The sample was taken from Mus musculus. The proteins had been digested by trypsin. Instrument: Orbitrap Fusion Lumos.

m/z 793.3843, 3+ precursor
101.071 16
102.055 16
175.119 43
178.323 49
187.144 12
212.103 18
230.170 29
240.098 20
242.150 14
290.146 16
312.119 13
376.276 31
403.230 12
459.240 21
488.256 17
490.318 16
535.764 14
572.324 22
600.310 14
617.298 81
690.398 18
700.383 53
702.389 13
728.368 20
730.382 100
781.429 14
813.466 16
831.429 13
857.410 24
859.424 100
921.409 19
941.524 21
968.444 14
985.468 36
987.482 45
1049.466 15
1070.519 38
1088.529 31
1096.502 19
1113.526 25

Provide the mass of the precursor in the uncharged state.
It is 2377.131 Da, since (m/z − 1.00728) × 3 gives that value.

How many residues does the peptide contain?
Its length is 17 residues.

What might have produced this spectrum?
[TMT6plex]-EEELQ[Deamidated]QTLQQEQNM[Oxidation]LDR
Confidence in the match: confident

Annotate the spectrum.
y1 (175.119), y2 (290.146), y3 (403.230), y7 (921.409), y8 (1049.466), b2 (488.256), b3 (617.298), b4 (730.382), b5 (859.424), b6 (987.482), b7 (1088.529), y5-CH4SO (600.310), y6-CH4SO (728.368), y7-CH4SO (857.410), y8-CH4SO (985.468), y9-CH4SO (1113.526), b7-H2O (1070.519), a4 (702.389), a5 (831.429), int(LQ) (242.150), immonium Q (101.071), immonium E (102.055), tag ion (230.170)

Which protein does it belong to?
Plectin (Plec, Q9QXS1), residues 2207 to 2223.

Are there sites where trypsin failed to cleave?
No, none.

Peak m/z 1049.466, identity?
That peak, m/z 1049.466, is y8: the last 8 residues (QEQNMLDR), charge 1+.